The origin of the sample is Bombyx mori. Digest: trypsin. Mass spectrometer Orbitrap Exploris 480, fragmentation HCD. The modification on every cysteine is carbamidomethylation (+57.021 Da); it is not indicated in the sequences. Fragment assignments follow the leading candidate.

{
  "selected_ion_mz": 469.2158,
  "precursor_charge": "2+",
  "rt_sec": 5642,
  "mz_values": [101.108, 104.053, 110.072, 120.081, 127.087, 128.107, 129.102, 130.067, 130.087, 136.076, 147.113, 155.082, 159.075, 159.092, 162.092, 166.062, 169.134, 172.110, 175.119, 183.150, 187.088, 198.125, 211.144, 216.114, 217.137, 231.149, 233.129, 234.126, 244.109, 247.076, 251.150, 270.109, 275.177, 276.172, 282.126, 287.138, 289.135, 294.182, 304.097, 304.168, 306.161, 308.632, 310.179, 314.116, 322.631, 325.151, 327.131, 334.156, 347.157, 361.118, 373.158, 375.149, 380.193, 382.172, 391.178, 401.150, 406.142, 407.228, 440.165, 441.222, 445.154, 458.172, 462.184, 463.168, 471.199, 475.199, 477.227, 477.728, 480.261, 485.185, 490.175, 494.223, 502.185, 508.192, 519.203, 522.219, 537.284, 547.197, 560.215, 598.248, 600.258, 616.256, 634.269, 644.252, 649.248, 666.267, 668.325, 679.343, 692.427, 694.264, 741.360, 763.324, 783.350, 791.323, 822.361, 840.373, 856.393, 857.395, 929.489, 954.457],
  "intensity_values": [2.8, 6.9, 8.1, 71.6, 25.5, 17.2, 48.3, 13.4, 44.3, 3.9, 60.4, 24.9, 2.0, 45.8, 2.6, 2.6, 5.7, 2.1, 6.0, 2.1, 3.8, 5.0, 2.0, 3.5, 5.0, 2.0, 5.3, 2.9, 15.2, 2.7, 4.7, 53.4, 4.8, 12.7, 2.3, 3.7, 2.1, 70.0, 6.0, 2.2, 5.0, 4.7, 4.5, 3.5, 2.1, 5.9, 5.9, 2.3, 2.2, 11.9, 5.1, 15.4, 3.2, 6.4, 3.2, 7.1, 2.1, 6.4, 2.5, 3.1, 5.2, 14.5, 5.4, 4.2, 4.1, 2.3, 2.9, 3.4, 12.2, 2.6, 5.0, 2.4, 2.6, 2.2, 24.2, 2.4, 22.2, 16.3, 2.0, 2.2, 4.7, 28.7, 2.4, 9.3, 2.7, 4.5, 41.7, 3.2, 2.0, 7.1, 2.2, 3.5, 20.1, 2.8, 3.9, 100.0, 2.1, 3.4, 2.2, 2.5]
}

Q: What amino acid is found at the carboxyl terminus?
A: Lysine [K].

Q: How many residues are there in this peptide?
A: Peptide length = 8 residues.

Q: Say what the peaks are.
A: 101.108: Imm-K, 104.053: Imm-M, 120.081: Imm-F, 127.087: a2, 129.102: y1-H2O, 130.087: y1-NH3, 147.113: y1, 155.082: b2, 159.092: Imm-W, 216.114: GW-CO internal, 244.109: GW internal, 247.076: DM internal, 270.109: b3, 276.172: y2-H2O, 294.182: y2, 304.097: GDM internal, 306.161: WF-CO internal, 334.156: WF internal, 361.118: GDMG internal, 373.158: a4, 375.149: MGW internal, 391.178: GWF internal, 401.150: b4, 440.165: b5-H2O, 458.172: b5, 480.261: y3, 490.175: DMGW internal, 522.219: MGWF internal, 537.284: y4, 616.256: a6, 644.252: b6, 668.325: y5, 763.324: a7, 783.350: y6, 791.323: b7, 822.361: y7-H2O, 840.373: y7

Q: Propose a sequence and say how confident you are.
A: PGDMGWFK - confident

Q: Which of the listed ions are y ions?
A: y1, y2, y3, y4, y5, y6 and y7.

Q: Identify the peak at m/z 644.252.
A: That peak, m/z 644.252, is b6: the first 6 residues (PGDMGW), charge 1+.